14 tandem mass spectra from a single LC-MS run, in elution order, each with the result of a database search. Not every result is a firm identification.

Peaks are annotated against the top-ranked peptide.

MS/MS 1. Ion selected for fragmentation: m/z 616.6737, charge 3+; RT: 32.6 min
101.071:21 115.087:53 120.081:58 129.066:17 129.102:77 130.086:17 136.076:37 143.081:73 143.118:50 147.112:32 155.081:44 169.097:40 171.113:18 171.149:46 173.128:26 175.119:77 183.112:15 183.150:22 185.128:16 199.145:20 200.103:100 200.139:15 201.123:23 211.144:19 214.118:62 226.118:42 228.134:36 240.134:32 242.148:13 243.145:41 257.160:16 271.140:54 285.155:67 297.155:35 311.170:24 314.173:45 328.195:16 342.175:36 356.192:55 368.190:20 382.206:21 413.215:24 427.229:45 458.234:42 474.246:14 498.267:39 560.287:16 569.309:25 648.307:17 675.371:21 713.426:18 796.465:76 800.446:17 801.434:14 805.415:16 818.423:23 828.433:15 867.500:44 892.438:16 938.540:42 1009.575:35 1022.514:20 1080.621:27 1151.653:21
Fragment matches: 175.119 [y1], 243.145 [y5(2+)], 143.081 [b2], 214.118 [b3], 285.155 [b4], 356.192 [b5], 427.229 [b6], 115.087 [a2], 257.160 [a4], 328.195 [a5], 200.103 [internal AAG], 240.134 [internal AAP], 271.140 [internal AAAG], 297.155 [internal GAAP], 311.170 [internal AAAP]
Likeliest peptide: AAAAAAPPLGSAAAGRGAAPAR selected as M+2, 55%; PAAAAPARASRAATATAHGK selected as M+1, 5%
More than one sequence is compatible with the scan.

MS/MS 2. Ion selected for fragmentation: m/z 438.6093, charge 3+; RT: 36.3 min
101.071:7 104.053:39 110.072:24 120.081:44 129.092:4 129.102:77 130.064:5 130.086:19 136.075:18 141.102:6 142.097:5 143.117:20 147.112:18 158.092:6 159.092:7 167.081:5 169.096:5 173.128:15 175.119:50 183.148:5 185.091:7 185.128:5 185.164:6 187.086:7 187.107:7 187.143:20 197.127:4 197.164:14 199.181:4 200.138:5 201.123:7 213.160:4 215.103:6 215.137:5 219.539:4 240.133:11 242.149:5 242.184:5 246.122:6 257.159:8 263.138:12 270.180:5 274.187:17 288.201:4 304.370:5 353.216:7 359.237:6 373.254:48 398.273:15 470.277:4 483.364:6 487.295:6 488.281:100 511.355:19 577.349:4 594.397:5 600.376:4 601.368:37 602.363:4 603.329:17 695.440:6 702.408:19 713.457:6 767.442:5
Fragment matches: 175.119 [y1], 274.187 [y2], 373.254 [y3], 488.281 [y4], 601.368 [y5], 702.408 [y6], 242.184 [b2], 511.355 [b5], 713.457 [b7], 158.092 [y1-NH3], 257.159 [y2-NH3], 470.277 [y4-H2O], 594.397 [b6-H2O], 695.440 [b7-H2O], 483.364 [a5], 270.180 [internal IGV]
Likeliest peptide: KIIGVTTLDVVR, 99%

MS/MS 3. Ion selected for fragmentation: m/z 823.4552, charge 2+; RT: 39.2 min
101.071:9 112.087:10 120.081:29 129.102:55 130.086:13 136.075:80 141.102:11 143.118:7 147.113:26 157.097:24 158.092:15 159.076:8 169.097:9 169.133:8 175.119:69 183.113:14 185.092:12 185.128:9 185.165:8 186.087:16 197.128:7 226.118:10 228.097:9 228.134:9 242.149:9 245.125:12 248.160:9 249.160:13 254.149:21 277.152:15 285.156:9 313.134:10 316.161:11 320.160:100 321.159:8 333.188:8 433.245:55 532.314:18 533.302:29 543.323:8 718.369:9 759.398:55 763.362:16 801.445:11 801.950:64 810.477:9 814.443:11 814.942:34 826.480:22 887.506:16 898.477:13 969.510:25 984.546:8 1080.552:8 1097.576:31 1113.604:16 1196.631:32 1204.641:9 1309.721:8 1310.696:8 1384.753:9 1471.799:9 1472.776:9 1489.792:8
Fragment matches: 175.119 [y1], 333.188 [y3], 533.302 [y5], 759.398 [y7], 1489.792 [y13], 157.097 [b1], 320.160 [b2], 433.245 [b3], 532.314 [b4], 887.506 [b7], 1113.604 [b9], 1384.753 [b12], 1471.799 [b13], 158.092 [y1-NH3], 245.125 [y2-NH3], 316.161 [y3-NH3], 898.477 [y8-NH3], 969.510 [y9-NH3], 1097.576 [y10-NH3], 1309.721 [y12-NH3], 1472.776 [y13-NH3], 1196.631 [b10-H2O], 129.102 [a1], 814.443 [parent-H2O(2+)], 814.942 [parent-NH3(2+)], 159.076 [internal AS], 228.134 [internal VQ], 249.160 [internal YI-CO], 277.152 [internal YI], 101.071 [Q immonium], 112.087 [R-NH3 immonium], 136.075 [Y immonium]
Likeliest peptide: (carb)-LYIVQARPETVASR, 90%

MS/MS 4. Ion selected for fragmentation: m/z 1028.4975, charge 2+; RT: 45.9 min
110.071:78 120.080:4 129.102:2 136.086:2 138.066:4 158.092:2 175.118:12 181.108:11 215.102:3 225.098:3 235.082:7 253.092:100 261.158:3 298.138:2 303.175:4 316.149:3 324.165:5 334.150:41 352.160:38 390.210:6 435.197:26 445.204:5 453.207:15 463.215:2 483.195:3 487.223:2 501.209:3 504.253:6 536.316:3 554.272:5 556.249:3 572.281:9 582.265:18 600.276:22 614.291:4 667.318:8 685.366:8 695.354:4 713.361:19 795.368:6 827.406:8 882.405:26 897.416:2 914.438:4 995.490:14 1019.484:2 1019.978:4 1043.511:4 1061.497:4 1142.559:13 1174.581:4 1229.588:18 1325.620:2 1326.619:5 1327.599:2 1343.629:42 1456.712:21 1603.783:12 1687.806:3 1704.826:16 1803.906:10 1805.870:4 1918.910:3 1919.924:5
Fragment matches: 175.118 [y1], 303.175 [y3], 390.210 [y4], 995.490 [y9], 1142.559 [y10], 1229.588 [y11], 1343.629 [y12], 1456.712 [y13], 1603.783 [y14], 1803.906 [y16], 1918.910 [y17], 253.092 [b2], 453.207 [b4], 600.276 [b5], 713.361 [b6], 827.406 [b7], 914.438 [b8], 1061.497 [b9], 158.092 [y1-NH3], 1325.620 [y12-H2O], 235.082 [b2-H2O], 435.197 [b4-H2O], 582.265 [b5-H2O], 695.354 [b6-H2O], 897.416 [b8-NH3], 572.281 [b10-NH3(2+)], 225.098 [a2], 685.366 [a6], 1019.484 [parent-H2O(2+)], 1019.978 [parent-NH3(2+)], 261.158 [internal FL], 298.138 [internal DIS-H2O], 316.149 [internal DIS], 463.215 [internal DISF], 110.071 [H immonium], 120.080 [F immonium], 1919.924 [y17 isotope]
Likeliest peptide: HDISFLNSFVSQYQSGAR, 75%

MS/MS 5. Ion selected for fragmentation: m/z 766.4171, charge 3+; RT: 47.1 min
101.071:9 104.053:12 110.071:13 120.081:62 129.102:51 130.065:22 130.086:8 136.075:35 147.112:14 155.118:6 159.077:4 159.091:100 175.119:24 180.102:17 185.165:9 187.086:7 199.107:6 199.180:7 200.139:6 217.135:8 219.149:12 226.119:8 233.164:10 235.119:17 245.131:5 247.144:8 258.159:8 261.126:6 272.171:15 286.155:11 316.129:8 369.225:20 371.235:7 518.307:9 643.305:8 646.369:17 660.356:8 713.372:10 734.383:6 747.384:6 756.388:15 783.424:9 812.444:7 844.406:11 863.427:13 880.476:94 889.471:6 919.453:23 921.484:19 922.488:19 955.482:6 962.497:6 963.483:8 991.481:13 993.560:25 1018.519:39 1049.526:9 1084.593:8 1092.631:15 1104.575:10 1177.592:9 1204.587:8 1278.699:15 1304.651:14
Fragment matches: 175.119 [y1], 272.171 [y2], 371.235 [y3], 518.307 [y4], 646.369 [y5], 783.424 [y6], 880.476 [y7], 993.560 [y8], 1092.631 [y9], 1278.699 [y10], 200.139 [b2], 643.305 [b7], 756.388 [b8], 919.453 [b9], 1018.519 [b10], 1204.587 [b11], 219.149 [internal FV-CO], 235.119 [internal PH], 247.144 [internal FV], 258.159 [internal VW-CO], 286.155 [internal VW], 101.071 [Q immonium], 110.071 [H immonium], 120.081 [F immonium], 136.075 [Y immonium], 159.091 [W immonium]
Likeliest peptide: KAAEGADIYVWVLPHQFVPR selected as M+1, 99%

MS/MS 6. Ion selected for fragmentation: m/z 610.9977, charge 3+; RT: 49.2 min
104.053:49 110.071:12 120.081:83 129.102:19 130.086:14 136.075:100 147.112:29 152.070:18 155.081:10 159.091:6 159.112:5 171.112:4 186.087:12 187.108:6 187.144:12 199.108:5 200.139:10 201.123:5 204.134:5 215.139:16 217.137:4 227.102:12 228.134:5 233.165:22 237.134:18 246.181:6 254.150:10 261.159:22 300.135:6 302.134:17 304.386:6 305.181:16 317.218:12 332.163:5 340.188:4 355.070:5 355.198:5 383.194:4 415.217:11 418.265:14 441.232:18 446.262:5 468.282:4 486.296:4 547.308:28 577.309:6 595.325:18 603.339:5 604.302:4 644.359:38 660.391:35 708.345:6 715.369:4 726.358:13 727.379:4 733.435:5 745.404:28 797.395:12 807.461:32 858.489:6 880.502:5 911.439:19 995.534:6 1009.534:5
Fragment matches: 147.112 [y1], 204.134 [y2], 317.218 [y3], 159.112 [y3(2+)], 418.265 [y4], 715.369 [y12(2+)], 200.139 [b2], 129.102 [y1-H2O], 130.086 [y1-NH3], 187.108 [y2-NH3], 201.123 [y4-NH3(2+)], 254.150 [b3-NH3], 383.194 [b4-NH3], 415.217 [internal AELT], 104.053 [M immonium], 120.081 [F immonium], 136.075 [Y immonium]
Likeliest peptide: KAAELTM(ox)FPKDYTLGK selected as M+2, 40%

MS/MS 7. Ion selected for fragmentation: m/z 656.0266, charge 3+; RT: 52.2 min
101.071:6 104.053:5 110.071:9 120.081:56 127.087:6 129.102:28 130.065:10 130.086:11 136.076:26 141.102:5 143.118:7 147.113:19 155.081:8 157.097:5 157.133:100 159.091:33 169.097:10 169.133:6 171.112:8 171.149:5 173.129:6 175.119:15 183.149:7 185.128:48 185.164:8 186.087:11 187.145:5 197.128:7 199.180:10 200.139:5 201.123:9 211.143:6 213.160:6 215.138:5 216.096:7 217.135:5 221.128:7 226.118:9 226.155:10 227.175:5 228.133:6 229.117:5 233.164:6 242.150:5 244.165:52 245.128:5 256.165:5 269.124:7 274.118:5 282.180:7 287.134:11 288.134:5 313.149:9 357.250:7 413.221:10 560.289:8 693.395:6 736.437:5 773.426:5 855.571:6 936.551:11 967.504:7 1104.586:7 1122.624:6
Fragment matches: 147.113 [y1], 244.165 [y2], 357.250 [y3], 736.437 [y6], 936.551 [y8], 1122.624 [y9], 185.128 [b2], 256.165 [b3], 129.102 [y1-H2O], 130.086 [y1-NH3], 226.155 [y2-H2O], 157.133 [a2], 127.087 [internal GP-CO], 141.102 [internal PA-CO], 155.081 [internal GP], 169.097 [internal PA], 173.129 [internal TV-CO], 183.149 [internal LP-CO], 186.087 [internal AN], 199.180 [internal LL-CO], 201.123 [internal TV], 211.143 [internal LP], 216.096 [internal NT], 226.118 [internal GPA], 227.175 [internal LL], 229.117 [internal VE], 269.124 [internal ANT-H2O], 287.134 [internal ANT], 288.134 [internal WT], 110.071 [H immonium], 120.081 [F immonium], 159.091 [W immonium]
Likeliest peptide: AIANTFGPAWTVEHLLPK selected as M+1, 90%

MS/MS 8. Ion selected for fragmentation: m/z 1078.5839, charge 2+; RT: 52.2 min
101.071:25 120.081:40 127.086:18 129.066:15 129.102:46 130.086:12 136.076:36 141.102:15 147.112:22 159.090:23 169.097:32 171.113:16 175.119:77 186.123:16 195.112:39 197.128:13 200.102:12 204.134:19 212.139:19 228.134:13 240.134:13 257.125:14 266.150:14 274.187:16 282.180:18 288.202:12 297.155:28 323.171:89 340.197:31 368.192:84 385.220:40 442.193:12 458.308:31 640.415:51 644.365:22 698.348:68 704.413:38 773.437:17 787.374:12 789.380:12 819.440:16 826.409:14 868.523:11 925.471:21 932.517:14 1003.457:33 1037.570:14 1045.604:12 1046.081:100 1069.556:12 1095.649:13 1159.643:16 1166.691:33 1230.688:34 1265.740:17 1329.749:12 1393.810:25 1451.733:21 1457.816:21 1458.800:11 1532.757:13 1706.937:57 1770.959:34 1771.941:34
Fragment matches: 175.119 [y1], 288.202 [y2], 458.308 [y4], 704.413 [y6], 819.440 [y7], 932.517 [y8], 1045.604 [y9], 1159.643 [y10], 1230.688 [y11], 1329.749 [y12], 1457.816 [y13], 1770.959 [y16], 186.123 [b2], 385.220 [b4], 698.348 [b7], 826.409 [b8], 925.471 [b9], 1451.733 [b14], 640.415 [y6-CH4SO], 868.523 [y8-CH4SO], 1095.649 [y10-CH4SO], 1166.691 [y11-CH4SO], 1393.810 [y13-CH4SO], 1706.937 [y16-CH4SO], 169.097 [b2-NH3], 240.134 [b3-NH3], 368.192 [b4-NH3], 1046.081 [parent-CH4SO(2+)], 1069.556 [parent-NH3(2+)], 257.125 [internal GAQ], 297.155 [internal AQP], 442.193 [internal QPTD], 101.071 [Q immonium]
Likeliest peptide: KGAQPTDQVANLLDM(ox)VGLIR selected as M+1, 99%

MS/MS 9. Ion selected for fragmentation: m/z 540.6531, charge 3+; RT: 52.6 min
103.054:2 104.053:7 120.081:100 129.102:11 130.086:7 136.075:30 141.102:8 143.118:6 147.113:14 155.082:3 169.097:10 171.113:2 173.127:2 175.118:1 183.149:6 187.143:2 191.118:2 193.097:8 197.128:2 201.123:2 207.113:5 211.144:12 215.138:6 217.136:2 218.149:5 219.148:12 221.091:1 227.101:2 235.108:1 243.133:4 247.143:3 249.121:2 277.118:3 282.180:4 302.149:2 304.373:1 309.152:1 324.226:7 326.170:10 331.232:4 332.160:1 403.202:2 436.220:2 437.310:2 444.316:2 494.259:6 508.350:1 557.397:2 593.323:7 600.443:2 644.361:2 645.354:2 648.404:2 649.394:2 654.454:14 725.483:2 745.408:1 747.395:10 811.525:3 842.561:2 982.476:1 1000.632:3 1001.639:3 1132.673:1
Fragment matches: 147.113 [y1], 218.149 [y2], 331.232 [y3], 444.316 [y4], 557.397 [y5], 654.454 [y6], 725.483 [y7], 197.128 [b2], 593.323 [b6], 747.395 [b8], 129.102 [y1-H2O], 130.086 [y1-NH3], 201.123 [y2-NH3], 141.102 [internal PA-CO], 155.082 [internal PG], 169.097 [internal PA], 183.149 [internal PL-CO], 211.144 [internal PL], 282.180 [internal APL], 302.149 [internal PGF], 324.226 [internal PLI], 326.170 [internal PLD], 437.310 [internal PLIL], 494.259 [internal PAPLD], 508.350 [internal PLILA], 120.081 [F immonium]
Likeliest peptide: VPAPLDPGFAPLILAK selected as M+1, 90%

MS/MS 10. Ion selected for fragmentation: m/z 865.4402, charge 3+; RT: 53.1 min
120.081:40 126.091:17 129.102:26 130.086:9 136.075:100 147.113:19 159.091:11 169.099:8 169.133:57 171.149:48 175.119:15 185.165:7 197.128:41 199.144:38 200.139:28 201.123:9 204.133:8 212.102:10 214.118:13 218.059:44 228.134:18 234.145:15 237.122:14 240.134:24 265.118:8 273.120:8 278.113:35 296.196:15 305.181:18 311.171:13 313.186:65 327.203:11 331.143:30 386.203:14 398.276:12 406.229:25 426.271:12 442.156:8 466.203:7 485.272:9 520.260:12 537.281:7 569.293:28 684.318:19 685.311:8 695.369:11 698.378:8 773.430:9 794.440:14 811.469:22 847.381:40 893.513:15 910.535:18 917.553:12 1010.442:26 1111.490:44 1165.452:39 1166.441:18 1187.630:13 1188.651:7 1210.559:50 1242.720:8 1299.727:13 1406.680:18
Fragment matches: 147.113 [y1], 234.145 [y2], 305.181 [y3], 406.229 [y4], 569.293 [y5], 684.318 [y6], 847.381 [y7], 1010.442 [y8], 1111.490 [y9], 1210.559 [y10], 1406.680 [y12], 199.144 [b2], 313.186 [b3], 426.271 [b4], 698.378 [b7], 811.469 [b8], 910.535 [b9], 1187.630 [b11], 129.102 [y1-H2O], 130.086 [y1-NH3], 794.440 [b8-NH3], 893.513 [b9-NH3], 171.149 [a2], 398.276 [a4], 169.133 [internal PV-CO], 197.128 [internal PV], 200.139 [internal NI-CO], 201.123 [internal VT], 212.102 [internal NP], 214.118 [internal VN], 228.134 [internal NI], 237.122 [internal TY-CO], 265.118 [internal TY], 273.120 [internal GTN], 278.113 [internal YN], 296.196 [internal PVV], 311.171 [internal NPV], 327.203 [internal VNI], 386.203 [internal NIGT], 442.156 [internal YYD], 136.075 [Y immonium]
Likeliest peptide: VVNIGTNLVYNPVVTYYDYTASK selected as M+1, 70%; VVNIGTNLVYN(deam)PVVTYYDYTASK, 30%
Either deamidation, or the instrument picked a heavier isotope.

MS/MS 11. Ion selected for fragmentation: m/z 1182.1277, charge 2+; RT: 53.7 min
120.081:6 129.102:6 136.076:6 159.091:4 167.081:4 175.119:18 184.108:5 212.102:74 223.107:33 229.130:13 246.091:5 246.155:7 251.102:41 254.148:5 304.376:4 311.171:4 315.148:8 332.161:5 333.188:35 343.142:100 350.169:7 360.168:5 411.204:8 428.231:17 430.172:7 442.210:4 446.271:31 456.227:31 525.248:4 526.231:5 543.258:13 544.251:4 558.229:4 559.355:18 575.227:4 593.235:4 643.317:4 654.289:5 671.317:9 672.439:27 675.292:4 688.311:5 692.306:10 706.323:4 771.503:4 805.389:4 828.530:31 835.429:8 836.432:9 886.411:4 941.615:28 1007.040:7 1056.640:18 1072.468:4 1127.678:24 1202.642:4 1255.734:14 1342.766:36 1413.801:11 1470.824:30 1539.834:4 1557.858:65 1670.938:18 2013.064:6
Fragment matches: 175.119 [y1], 246.155 [y2], 333.188 [y3], 446.271 [y4], 559.355 [y5], 672.439 [y6], 771.503 [y7], 828.530 [y8], 941.615 [y9], 1056.640 [y10], 1127.678 [y11], 1255.734 [y12], 1342.766 [y13], 1413.801 [y14], 1470.824 [y15], 2013.064 [y20], 1007.040 [y20(2+)], 251.102 [b2], 350.169 [b3], 229.130 [y2-NH3], 332.161 [b3-H2O], 543.258 [b5-H2O], 223.107 [a2], 184.108 [internal PN-CO], 212.102 [internal PN], 311.171 [internal VPN], 136.076 [Y immonium]
Likeliest peptide: SYVPNM(ox)IAGASQADIGVLIISAR selected as M+1, 98%

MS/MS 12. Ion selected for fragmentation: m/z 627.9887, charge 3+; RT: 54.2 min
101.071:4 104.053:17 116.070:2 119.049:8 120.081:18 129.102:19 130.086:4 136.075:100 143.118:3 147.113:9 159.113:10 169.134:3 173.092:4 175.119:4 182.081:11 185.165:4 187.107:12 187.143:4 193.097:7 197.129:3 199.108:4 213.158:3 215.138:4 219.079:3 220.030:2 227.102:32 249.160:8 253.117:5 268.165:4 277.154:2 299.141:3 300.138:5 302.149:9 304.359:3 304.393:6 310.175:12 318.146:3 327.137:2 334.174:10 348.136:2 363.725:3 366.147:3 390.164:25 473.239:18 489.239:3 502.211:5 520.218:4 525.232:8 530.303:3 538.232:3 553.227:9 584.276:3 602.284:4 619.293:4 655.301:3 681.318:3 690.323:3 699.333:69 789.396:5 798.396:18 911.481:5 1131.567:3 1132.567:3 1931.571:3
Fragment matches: 147.113 [y1], 310.175 [y2], 473.239 [y3], 602.284 [y4], 699.333 [y5], 798.396 [y6], 911.481 [y7], 1131.567 [y9], 187.107 [b2], 318.146 [b3], 129.102 [y1-H2O], 130.086 [y1-NH3], 584.276 [y4-H2O], 681.318 [y5-H2O], 300.138 [b3-H2O], 619.293 [b6-H2O], 789.396 [b8-H2O], 159.113 [a2], 169.134 [internal VP-CO], 173.092 [internal AT], 185.165 [internal IV-CO], 187.143 [internal TI-CO], 197.129 [internal VP], 199.108 [internal PE-CO], 213.158 [internal IV], 215.138 [internal TI], 219.079 [internal SM], 227.102 [internal PE], 249.160 [internal YI-CO], 277.154 [internal YI], 334.174 [internal IGY], 348.136 [internal SMF-H2O], 366.147 [internal SMF], 390.164 [internal PEY], 553.227 [internal PEYY], 104.053 [M immonium], 120.081 [F immonium], 136.075 [Y immonium], 1132.567 [y9 isotope]
Likeliest peptide: VSMFATIGYIVPEYYK selected as M+1, 99%

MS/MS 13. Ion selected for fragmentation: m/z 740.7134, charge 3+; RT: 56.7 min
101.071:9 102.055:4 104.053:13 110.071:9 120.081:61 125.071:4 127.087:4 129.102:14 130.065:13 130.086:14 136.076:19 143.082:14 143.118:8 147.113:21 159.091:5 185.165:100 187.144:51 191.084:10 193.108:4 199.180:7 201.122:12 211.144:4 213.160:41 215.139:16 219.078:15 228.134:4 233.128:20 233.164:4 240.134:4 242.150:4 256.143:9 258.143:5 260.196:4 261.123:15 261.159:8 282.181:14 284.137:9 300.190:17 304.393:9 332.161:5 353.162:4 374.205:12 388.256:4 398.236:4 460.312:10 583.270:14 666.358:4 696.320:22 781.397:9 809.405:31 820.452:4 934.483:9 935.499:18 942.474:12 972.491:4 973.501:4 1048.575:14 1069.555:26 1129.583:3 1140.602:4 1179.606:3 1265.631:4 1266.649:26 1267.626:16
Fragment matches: 147.113 [y1], 583.270 [y5], 972.491 [y8], 1069.555 [y9], 1140.602 [y10], 215.139 [b2], 129.102 [y1-H2O], 130.086 [y1-NH3], 187.144 [a2], 282.181 [internal LAP], 332.161 [internal ISM], 374.205 [internal PYL], 104.053 [M immonium], 120.081 [F immonium], 136.076 [Y immonium], 973.501 [y8 isotope]
Likeliest peptide: TISMLTGDFLAPYLLSSFDK selected as M+1, 65%

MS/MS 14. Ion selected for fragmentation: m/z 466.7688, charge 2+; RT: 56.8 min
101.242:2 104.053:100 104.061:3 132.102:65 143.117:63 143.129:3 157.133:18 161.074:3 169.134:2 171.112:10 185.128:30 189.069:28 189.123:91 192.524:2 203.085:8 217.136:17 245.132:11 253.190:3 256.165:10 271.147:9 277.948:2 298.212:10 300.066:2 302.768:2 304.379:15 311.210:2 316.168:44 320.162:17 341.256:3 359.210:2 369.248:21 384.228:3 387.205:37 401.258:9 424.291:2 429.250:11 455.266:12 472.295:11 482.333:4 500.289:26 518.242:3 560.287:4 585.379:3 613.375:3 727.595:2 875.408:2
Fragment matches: 132.102 [y1], 189.123 [y2], 320.162 [y3], 185.128 [b2], 316.168 [b3], 429.250 [b4], 500.289 [b5], 613.375 [b6], 171.112 [y2-H2O], 157.133 [a2], 401.258 [a4], 472.295 [a5], 585.379 [a6], 161.074 [internal MG-CO], 189.069 [internal MG], 203.085 [internal AM], 217.136 [internal MI-CO], 245.132 [internal MI], 298.212 [internal IAI], 387.205 [internal AMIA], 104.053 [M immonium]
Likeliest peptide: LAMIAIMGL, 99%

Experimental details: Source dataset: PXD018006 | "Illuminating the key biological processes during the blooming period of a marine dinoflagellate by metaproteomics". Sample organism: Prorocentrum donghaiense. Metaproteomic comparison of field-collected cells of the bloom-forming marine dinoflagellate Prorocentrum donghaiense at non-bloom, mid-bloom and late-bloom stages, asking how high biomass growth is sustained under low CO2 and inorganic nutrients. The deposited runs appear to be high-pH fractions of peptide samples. Recorded for this sample: material: cells (field phytoplankton); setting: coastal sea, dinoflagellate bloom area; extract: tryptic peptides, high-pH reversed-phase fraction. Peptides were produced with trypsin as the protease. Measured on Q Exactive HF (HCD).